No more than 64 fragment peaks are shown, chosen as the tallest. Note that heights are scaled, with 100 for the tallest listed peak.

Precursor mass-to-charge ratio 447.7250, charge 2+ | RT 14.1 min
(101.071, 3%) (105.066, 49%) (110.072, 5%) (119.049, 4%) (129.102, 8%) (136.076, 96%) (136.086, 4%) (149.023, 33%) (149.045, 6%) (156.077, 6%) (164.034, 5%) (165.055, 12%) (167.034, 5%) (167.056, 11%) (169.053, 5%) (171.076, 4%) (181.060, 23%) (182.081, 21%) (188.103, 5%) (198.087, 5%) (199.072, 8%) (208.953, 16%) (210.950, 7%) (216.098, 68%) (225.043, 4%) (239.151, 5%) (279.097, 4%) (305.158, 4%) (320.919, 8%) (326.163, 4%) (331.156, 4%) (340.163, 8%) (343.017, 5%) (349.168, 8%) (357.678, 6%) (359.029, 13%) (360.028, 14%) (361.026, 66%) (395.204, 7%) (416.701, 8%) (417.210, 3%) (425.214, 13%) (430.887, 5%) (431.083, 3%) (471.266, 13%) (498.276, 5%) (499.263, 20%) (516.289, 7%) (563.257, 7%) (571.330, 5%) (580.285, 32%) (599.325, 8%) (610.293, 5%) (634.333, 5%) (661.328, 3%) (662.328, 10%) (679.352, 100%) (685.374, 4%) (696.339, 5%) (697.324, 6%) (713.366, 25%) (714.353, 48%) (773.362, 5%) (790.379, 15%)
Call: SQVRQNY 99%
Modified residues: none; Calculated mass: 893.4355 Da; Precursor error: -0.1 ppm; Explained intensity: 47%; Bonds covered: 5 of 6; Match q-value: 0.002; From protein: Ferritin heavy chain (FTH1, P02794); Residues: 7-13; Observed mass: 893.435 Da; Residues whose order the peaks leave open: S1-Q2
Peak assignments: y1 (182.081) | y4 (580.285) | y5 (679.352) | b2 (216.098) | b4 (471.266) | b5 (599.325) | b6 (713.366) | y2-NH3 (279.097) | y4-NH3 (563.257) | y5-NH3 (662.328) | y6-NH3 (790.379) | b2-H2O (198.087) | b2-NH3 (199.072) | b6-NH3 (696.339) | a2 (188.103) | a5 (571.330) | a6 (685.374) | internal VRQN (498.276) | imm. Q (101.071) | imm. Y (136.076)

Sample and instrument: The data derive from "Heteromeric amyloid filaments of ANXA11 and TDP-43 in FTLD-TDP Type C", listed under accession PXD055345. The analysed material came from Homo sapiens. The sample: material: prefrontal cortex, sarkosyl-insoluble filament extract; clinical group: FTLD-TDP type C; extract: sarkosyl-insoluble, chymotrypsin digest; fraction: 5. Digestion enzyme: chymotrypsin. The measurements used Q Exactive Plus as the mass spectrometer and HCD for fragmentation.